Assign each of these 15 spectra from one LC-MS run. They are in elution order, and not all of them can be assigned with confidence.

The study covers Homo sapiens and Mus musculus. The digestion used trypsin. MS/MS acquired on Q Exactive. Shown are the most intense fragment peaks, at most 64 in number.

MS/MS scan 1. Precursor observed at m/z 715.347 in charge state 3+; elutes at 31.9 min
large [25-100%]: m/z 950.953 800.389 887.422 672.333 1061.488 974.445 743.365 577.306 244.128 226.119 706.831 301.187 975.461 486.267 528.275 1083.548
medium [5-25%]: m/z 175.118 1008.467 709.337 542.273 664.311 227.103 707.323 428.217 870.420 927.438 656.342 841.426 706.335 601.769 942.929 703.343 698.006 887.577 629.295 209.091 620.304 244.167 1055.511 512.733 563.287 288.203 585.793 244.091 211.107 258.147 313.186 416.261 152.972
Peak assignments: [(244.167, "y2+"), (301.187, "y3+"), (486.267, "y5+"), (672.333, "y7+"), (743.365, "y8+"), (800.389, "y9+"), (887.422, "y10+"), (974.445, "y11+"), (1061.488, "y12+"), (1008.467, "y22++"), (244.128, "b2+"), (428.217, "b4+"), (1083.548, "b11+"), (542.273, "b11++"), (585.793, "b12++"), (629.295, "b13++"), (950.953, "b21++"), (226.119, "b2-H2O+"), (227.103, "b2-NH3+"), (620.304, "b13-H2O++"), (664.311, "b14-NH3++"), (313.186, "a3+"), (709.337, "precursor-H2O+++"), (244.091, "int N[Deamidated]Q"), (258.147, "int GLS")]
Candidates, best first: {"KDPSKN[Deamidated]QGGGLSSSGAGEGQGPK": "75%", "KDPSKNQ[Deamidated]GGGLSSSGAGEGQGPK": "15%"}

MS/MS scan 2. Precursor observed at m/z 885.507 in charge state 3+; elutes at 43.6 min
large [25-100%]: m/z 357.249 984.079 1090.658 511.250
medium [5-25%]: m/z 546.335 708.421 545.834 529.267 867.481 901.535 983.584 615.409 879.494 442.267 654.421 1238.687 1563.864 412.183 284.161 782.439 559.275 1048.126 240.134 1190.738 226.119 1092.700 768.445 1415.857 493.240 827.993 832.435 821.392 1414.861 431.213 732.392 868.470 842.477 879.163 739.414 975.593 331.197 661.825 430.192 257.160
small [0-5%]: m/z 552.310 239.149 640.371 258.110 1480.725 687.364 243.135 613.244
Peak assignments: [(442.267, "y4+"), (640.371, "y6+"), (1090.658, "y10+"), (545.834, "y10++"), (1415.857, "y13+"), (708.421, "y13++"), (827.993, "y16++"), (984.079, "y19++"), (1048.126, "y20++"), (431.213, "b4+"), (559.275, "b5+"), (687.364, "b6+"), (1238.687, "b12+"), (1563.864, "b15+"), (782.439, "b15++"), (975.593, "y9-H2O+"), (284.161, "b3-H2O+"), (879.163, "precursor-H2O+++"), (879.494, "precursor-NH3+++"), (240.134, "int PAA"), (546.335, "y10++ isotope")]
Candidates, best first: {"STLEQKPSKPAAPQ[Deamidated]VPPKKPTPPTK at M+1": "85%", "another sequence or form": "15%"}
Chemical formula: C120H201N31O36

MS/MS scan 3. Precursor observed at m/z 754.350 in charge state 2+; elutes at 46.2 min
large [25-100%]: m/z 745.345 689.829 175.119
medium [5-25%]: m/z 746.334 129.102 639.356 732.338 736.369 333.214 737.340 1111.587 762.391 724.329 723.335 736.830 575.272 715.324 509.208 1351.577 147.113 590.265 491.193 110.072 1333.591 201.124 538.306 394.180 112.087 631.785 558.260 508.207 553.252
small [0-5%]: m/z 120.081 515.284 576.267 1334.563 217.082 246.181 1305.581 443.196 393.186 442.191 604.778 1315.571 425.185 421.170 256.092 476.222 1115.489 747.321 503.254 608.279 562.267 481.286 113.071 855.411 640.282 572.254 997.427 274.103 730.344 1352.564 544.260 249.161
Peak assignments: none
Candidates, best first: no peptide assigned

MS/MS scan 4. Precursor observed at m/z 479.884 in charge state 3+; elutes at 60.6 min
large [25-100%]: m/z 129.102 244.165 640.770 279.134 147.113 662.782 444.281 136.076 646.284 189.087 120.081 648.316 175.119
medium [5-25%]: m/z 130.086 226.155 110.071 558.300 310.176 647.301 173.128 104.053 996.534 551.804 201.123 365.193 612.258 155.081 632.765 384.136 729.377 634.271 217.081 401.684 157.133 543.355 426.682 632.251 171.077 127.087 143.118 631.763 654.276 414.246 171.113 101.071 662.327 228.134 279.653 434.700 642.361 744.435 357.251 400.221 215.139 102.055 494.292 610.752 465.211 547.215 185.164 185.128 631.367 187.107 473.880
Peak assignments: [(175.119, "y1+"), (558.300, "y5+"), (279.653, "y5++"), (634.271, "y10++"), (662.782, "y11++"), (171.113, "b2+"), (384.136, "b6++"), (143.118, "a2+"), (473.880, "precursor-H2O+++"), (101.071, "Imm-Q"), (102.055, "Imm-E"), (110.071, "Imm-H"), (136.076, "Imm-Y")]
Candidates, best first: {"LGYEEHIPGQTR + a calcium ion in place of two protons (+37.947 Da) (site open)": "40%", "another sequence or form": "60%"}

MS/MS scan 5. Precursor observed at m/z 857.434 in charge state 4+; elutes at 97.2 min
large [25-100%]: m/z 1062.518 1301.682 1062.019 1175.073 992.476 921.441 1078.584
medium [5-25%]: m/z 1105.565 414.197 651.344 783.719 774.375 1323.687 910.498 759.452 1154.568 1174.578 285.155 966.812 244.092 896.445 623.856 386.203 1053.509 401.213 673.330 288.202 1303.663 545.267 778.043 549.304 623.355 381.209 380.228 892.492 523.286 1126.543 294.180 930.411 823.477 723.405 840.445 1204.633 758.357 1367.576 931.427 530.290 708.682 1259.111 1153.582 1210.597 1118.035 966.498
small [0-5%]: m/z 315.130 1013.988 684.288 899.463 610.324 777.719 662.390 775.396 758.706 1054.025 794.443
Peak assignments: [(294.180, "y2+"), (381.209, "y3+"), (523.286, "y5+"), (930.411, "y8+"), (1126.543, "y10+"), (1062.019, "y19++"), (1175.073, "y21++"), (783.719, "y21+++"), (1210.597, "y22++"), (1259.111, "y23++"), (530.290, "b5+"), (823.477, "b8+"), (910.498, "b9+"), (1078.584, "b11+"), (992.476, "b28+++"), (1053.509, "y19-NH3++"), (1118.035, "y20-NH3++"), (610.324, "b6-NH3+"), (892.492, "b9-H2O+"), (549.304, "int PPVSPA"), (1062.518, "y19++ isotope")]
Candidates, best first: {"AKTQTPPVSPAPQ[Deamidated]PTEERLPSSPVYEDAASFK": "30%", "another sequence or form": "70%"}

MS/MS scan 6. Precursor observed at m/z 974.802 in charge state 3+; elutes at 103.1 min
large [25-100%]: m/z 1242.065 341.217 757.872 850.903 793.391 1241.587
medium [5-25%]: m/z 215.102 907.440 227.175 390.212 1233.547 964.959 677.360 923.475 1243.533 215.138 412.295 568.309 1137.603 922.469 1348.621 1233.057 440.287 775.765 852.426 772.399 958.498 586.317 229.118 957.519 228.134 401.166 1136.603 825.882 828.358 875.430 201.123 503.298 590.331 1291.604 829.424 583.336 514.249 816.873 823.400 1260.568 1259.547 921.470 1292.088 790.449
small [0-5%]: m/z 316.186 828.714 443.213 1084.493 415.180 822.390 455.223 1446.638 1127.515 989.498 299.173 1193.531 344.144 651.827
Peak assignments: [(1260.568, "y10+"), (1446.638, "y11+"), (1084.493, "y18++"), (1193.531, "y20++"), (1242.065, "y21++"), (1291.604, "y22++"), (1348.621, "y23++"), (227.175, "b2+"), (341.217, "b3+"), (440.287, "b4+"), (1127.515, "y9-H2O+"), (1243.533, "y10-NH3+"), (1233.057, "y21-H2O++"), (1233.547, "y21-NH3++"), (1136.603, "b11-H2O+"), (1137.603, "b11-NH3+"), (823.400, "b15-NH3++"), (412.295, "a4+")]
Candidates, best first: {"ILNVPMSSQLAANHWN[Deamidated]QQQAEQEER": "65%", "ILNVPMSSQLAANHWNQQQ[Deamidated]AEQEER": "5%", "ILNVPMSSQLAANHWNQQ[Deamidated]QAEQEER": "5%", "another sequence or form": "25%"}

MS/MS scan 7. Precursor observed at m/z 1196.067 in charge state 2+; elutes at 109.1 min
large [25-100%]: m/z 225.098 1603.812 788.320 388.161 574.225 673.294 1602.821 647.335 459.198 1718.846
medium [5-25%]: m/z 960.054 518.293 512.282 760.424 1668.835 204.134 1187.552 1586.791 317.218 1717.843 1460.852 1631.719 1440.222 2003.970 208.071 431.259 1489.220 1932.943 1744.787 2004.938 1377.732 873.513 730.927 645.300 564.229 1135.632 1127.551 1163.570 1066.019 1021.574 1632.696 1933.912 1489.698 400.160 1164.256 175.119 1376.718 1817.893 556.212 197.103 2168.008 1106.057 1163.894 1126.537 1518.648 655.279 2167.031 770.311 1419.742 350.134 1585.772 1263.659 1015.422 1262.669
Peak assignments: [(204.134, "y2+"), (317.218, "y3+"), (431.259, "y4+"), (518.293, "y5+"), (647.335, "y6+"), (760.424, "y7+"), (873.513, "y8+"), (1262.669, "y11+"), (1603.812, "y14+"), (1718.846, "y15+"), (1817.893, "y16+"), (1932.943, "y17+"), (2003.970, "y18+"), (2167.031, "y19+"), (225.098, "b2+"), (388.161, "b3+"), (459.198, "b4+"), (574.225, "b5+"), (673.294, "b6+"), (788.320, "b7+"), (1631.719, "b14+"), (1744.787, "b15+"), (1489.698, "y13-NH3+"), (1585.772, "y14-H2O+"), (1586.791, "y14-NH3+"), (556.212, "b5-H2O+"), (655.279, "b6-H2O+"), (770.311, "b7-H2O+"), (197.103, "a2+"), (645.300, "a6+"), (1187.552, "precursor-NH3++"), (350.134, "int YAD")]
Candidates, best first: {"SHYADVDPEN[Deamidated]QNFLLESNLGK": "30%", "SHYADVDPENQN[Deamidated]FLLESNLGK": "30%", "SHYADVDPENQ[Deamidated]NFLLESNLGK": "15%", "SHYADVDPENQNFLLESNLGK at M+1": "5%", "another sequence or form": "20%"}

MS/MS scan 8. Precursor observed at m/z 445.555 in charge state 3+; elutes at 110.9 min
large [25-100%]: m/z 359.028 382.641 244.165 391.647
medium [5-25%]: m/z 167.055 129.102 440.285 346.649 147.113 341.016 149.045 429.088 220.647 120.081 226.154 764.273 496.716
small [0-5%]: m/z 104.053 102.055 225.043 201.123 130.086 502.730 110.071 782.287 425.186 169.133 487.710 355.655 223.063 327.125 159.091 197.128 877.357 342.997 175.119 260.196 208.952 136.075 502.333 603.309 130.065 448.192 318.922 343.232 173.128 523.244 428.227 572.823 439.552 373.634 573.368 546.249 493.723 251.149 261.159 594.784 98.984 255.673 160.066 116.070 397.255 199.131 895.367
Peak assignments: [(147.113, "y1+"), (244.165, "y2+"), (343.232, "y3+"), (440.285, "y4+"), (220.647, "y4++"), (603.309, "y11++"), (782.287, "b7+"), (895.367, "b8+"), (129.102, "y1-H2O+"), (130.086, "y1-NH3+"), (226.154, "y2-H2O+"), (764.273, "b7-H2O+"), (877.357, "b8-H2O+"), (102.055, "a1+"), (439.552, "precursor-H2O+++")]
Candidates, best first: {"EGSIEIDIPVPK with a calcium ion in place of two protons (+37.947 Da) (unlocalised)": "90%"}

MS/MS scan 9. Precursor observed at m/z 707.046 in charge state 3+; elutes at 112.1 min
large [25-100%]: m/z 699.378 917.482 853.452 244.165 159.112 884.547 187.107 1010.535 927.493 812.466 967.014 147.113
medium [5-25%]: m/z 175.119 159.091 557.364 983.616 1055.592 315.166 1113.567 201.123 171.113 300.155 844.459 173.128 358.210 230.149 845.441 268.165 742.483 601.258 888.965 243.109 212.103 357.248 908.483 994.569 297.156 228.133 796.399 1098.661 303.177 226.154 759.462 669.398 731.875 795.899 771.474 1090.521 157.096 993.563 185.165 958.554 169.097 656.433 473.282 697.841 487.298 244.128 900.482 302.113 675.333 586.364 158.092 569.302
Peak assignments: [(147.113, "y1+"), (244.165, "y2+"), (357.248, "y3+"), (742.483, "y7+"), (958.554, "y9+"), (853.452, "y16++"), (888.965, "y17++"), (917.482, "y18++"), (967.014, "y19++"), (1010.535, "y20++"), (187.107, "b2+"), (226.154, "y2-H2O+"), (908.483, "y18-H2O++"), (169.097, "b2-H2O+"), (268.165, "b3-H2O+"), (159.112, "a2+"), (228.133, "int VGA"), (244.128, "int SVG"), (315.166, "int SVGA")]
Candidates, best first: {"VSVGAPDLSLEASEGSIKLPK with a sodium ion in place of a proton (+21.982 Da) (unlocalised)": "90%"}

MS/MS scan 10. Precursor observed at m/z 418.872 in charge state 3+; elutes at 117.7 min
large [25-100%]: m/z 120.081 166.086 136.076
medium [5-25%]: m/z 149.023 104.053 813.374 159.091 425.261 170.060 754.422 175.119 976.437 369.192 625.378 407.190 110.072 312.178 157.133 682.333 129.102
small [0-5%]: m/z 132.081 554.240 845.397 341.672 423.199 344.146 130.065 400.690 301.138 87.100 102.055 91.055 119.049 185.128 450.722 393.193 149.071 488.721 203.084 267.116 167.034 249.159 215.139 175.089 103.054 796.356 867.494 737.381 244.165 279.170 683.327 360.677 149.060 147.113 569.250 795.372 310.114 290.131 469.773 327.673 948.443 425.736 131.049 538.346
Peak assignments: [(166.086, "y1+"), (279.170, "y2+"), (569.250, "b5+"), (682.333, "b6+"), (341.672, "b6++"), (813.374, "b7+"), (407.190, "b7++"), (976.437, "b8+"), (488.721, "b8++"), (948.443, "a8+"), (310.114, "int HGD"), (423.199, "int HGDL"), (104.053, "Imm-M"), (110.072, "Imm-H"), (120.081, "Imm-F"), (136.076, "Imm-Y")]
Candidates, best first: {"KMHGDLMYLF": "98%"}
Chemical formula: C58H87N13O14S2

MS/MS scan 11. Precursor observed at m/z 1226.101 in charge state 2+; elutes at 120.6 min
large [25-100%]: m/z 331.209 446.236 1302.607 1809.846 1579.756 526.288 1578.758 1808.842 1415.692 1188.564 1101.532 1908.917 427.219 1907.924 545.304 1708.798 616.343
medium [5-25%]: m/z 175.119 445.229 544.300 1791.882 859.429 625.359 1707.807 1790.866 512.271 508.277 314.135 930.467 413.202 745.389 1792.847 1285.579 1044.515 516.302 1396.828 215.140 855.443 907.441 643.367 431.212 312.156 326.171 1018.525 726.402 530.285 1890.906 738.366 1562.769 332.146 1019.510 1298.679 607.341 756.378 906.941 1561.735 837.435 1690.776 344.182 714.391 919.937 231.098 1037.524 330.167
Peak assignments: [(175.119, "y1+"), (331.209, "y3+"), (446.236, "y4+"), (545.304, "y5+"), (616.343, "y6+"), (745.389, "y7+"), (859.429, "y8+"), (930.467, "y9+"), (1044.515, "y10+"), (1101.532, "y11+"), (1188.564, "y12+"), (1302.607, "y13+"), (1415.692, "y14+"), (1578.758, "y15+"), (1707.807, "y16+"), (1808.842, "y17+"), (1907.924, "y18+"), (215.140, "b2+"), (344.182, "b3+"), (445.229, "b4+"), (544.300, "b5+"), (643.367, "b6+"), (1285.579, "y13-NH3+"), (1561.735, "y15-NH3+"), (1690.776, "y16-NH3+"), (1890.906, "y18-NH3+"), (326.171, "b3-H2O+"), (427.219, "b4-H2O+"), (526.288, "b5-H2O+"), (625.359, "b6-H2O+"), (726.402, "b7-H2O+"), (855.443, "b8-H2O+"), (1018.525, "b9-H2O+"), (516.302, "a5+"), (231.098, "int TE"), (312.156, "int ETV-H2O"), (314.135, "int TET-H2O"), (330.167, "int ETV"), (332.146, "int TET"), (431.212, "int TETV"), (1579.756, "y15+ isotope"), (1708.798, "y16+ isotope"), (1809.846, "y17+ isotope"), (1908.917, "y18+ isotope")]
Candidates, best first: {"LTETVVTEYLNSGNANEAVN[Deamidated]GVR": "99%"}
Chemical formula: C103H167N29O40

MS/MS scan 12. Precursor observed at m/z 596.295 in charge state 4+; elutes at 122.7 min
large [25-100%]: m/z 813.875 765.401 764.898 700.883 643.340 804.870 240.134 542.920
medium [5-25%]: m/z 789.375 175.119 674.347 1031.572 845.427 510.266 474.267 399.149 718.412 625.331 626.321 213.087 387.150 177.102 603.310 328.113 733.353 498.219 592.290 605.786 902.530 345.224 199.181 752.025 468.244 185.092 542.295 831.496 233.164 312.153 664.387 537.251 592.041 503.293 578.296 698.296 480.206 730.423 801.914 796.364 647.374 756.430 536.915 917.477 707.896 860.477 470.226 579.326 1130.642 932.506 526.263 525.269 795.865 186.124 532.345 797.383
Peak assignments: [(175.119, "y1+"), (345.224, "y3+"), (474.267, "y4+"), (603.310, "y5+"), (674.347, "y6+"), (789.375, "y7+"), (917.477, "y8+"), (813.875, "y15++"), (542.920, "y15+++"), (752.025, "y21+++"), (542.295, "b5+"), (643.340, "b6+"), (756.430, "b7+"), (733.353, "b14++"), (804.870, "y15-H2O++"), (312.153, "b3-NH3+"), (525.269, "b5-NH3+"), (625.331, "b6-H2O+"), (626.321, "b6-NH3+"), (592.041, "precursor-NH3++++"), (592.290, "precursor-NH3++++ isotope")]
Candidates, best first: {"KAEVNTIPGFDGVVKDAEEAVR with a calcium ion in place of two protons (+37.947 Da); the site is not settled": "90%"}

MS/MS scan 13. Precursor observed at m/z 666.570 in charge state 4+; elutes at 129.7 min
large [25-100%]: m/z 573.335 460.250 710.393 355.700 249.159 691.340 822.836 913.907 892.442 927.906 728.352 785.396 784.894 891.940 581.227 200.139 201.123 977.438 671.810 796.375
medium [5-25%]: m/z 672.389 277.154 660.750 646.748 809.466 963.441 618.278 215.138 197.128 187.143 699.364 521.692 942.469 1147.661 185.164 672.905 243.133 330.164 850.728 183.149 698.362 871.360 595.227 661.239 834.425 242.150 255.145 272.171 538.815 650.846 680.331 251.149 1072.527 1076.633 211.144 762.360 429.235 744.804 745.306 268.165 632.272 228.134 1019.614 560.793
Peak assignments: [(272.171, "y2+"), (460.250, "y4+"), (573.335, "y5+"), (710.393, "y6+"), (355.700, "y6++"), (809.466, "y7+"), (1076.633, "y10+"), (538.815, "y10++"), (1147.661, "y11+"), (672.389, "y13++"), (796.375, "y22+++"), (850.728, "y23+++"), (277.154, "b2+"), (255.145, "y2-NH3+"), (249.159, "a2+"), (228.134, "int VAG"), (268.165, "int PVA")]
Candidates, best first: {"IYAEDPSNNFMPVAGPLVHLSTPR and a calcium ion in place of two protons (+37.947 Da), position not fixed by the fragments": "40%", "another sequence or form": "60%"}

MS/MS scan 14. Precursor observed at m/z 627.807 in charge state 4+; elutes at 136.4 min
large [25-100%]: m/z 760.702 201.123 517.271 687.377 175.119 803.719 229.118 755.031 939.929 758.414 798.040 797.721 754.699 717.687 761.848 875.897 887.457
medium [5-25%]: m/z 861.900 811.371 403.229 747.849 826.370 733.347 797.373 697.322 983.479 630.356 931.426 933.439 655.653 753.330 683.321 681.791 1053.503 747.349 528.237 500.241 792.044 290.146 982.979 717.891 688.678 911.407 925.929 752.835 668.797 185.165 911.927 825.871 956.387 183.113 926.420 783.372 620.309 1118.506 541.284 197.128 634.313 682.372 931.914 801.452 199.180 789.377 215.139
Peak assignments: [(175.119, "y1+"), (290.146, "y2+"), (403.229, "y3+"), (517.271, "y4+"), (630.356, "y5+"), (687.377, "y6+"), (758.414, "y7+"), (933.439, "y16++"), (982.979, "y17++"), (229.118, "b2+"), (500.241, "y4-NH3+"), (201.123, "a2+"), (983.479, "y17++ isotope")]
Candidates, best first: {"VEESVVNQGWITLQEAGINLDR with a calcium ion in place of two protons (+37.947 Da); the site is not settled": "90%"}

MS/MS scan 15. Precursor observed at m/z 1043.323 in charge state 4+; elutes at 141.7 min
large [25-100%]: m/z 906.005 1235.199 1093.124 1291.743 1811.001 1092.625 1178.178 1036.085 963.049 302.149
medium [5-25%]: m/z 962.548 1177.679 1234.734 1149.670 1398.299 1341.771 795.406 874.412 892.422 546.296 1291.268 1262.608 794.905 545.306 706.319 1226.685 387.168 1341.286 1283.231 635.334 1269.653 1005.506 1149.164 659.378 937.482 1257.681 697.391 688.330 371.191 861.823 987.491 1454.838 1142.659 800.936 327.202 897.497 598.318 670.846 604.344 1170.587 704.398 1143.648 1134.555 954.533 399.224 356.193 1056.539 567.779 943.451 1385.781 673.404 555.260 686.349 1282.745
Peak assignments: [(545.306, "y5+"), (673.404, "y6+"), (1142.659, "y10+"), (1257.681, "y11+"), (1385.781, "y12+"), (800.936, "y14++"), (1811.001, "y16+"), (906.005, "y16++"), (604.344, "y16+++"), (962.548, "y17++"), (1036.085, "y18++"), (1092.625, "y19++"), (1149.164, "y20++"), (1177.679, "y21++"), (1235.199, "y22++"), (1291.743, "y23++"), (1341.286, "y24++"), (1398.299, "y25++"), (1454.838, "y26++"), (706.319, "b7+"), (892.422, "b9+"), (1005.506, "b10+"), (1134.555, "b11+"), (1262.608, "b12+"), (897.497, "y16-NH3++"), (1226.685, "y22-NH3++"), (1282.745, "y23-H2O++"), (1283.231, "y23-NH3++"), (302.149, "b3-H2O+"), (874.412, "b9-H2O+"), (987.491, "b10-H2O+"), (327.202, "int LNV"), (356.193, "int QLN"), (371.191, "int LEQ"), (387.168, "int APSM"), (399.224, "int IN[Deamidated]GI"), (963.049, "y17++ isotope"), (1093.124, "y19++ isotope"), (1149.670, "y20++ isotope"), (1178.178, "y21++ isotope")]
Candidates, best first: {"FTAPSMASVLEQLNVIN[Deamidated]GILFIPLSQKDLENLKAEVAR": "95%"}
Chemical formula: C188H309N47O57S